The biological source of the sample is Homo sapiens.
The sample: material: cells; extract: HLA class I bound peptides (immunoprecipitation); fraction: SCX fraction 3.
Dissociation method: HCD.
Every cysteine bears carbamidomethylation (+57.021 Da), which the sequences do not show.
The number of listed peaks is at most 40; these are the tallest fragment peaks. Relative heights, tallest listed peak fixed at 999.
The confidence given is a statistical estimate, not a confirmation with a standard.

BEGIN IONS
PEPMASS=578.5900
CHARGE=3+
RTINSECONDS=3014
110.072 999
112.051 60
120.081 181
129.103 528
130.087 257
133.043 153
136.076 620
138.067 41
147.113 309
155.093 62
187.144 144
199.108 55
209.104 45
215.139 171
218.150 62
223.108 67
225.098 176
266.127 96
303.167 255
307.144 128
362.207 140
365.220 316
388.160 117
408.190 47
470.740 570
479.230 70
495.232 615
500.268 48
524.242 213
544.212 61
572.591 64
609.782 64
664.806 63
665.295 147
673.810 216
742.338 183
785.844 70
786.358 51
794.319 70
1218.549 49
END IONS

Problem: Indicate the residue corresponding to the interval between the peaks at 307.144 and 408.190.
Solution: Delta = 101.046; match: threonine (T) (residue mass 101.048).

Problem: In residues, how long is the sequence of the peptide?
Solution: 13 residues.

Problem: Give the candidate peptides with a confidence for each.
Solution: YSHQYDNRVYTCK (strong, 90%)

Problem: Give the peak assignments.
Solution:
| m/z | ion |
|---|---|
| 110.07 | immonium H |
| 129.10 | y1-H2O |
| 130.09 | y1-NH3 |
| 133.04 | immonium C(cam) |
| 136.08 | immonium Y |
| 147.11 | y1 |
| 223.11 | a2 |
| 225.10 | internal-SH |
| 307.14 | y2 |
| 388.16 | b3 |
| 408.19 | y3 |
| 470.74 | y7 2+ |
| 495.23 | y11 3+ |
| 524.24 | y12 3+ |
| 544.21 | internal-HQYD |
| 572.59 | precursor-H2O 3+ |
| 609.78 | y9 2+ |
| 664.81 | y10-H2O 2+ |
| 665.30 | y10-NH3 2+ |
| 673.81 | y10 2+ |
| 742.34 | y11 2+ |
| 785.84 | y12 2+ |
| 794.32 | b6 |
| 1218.55 | y9 |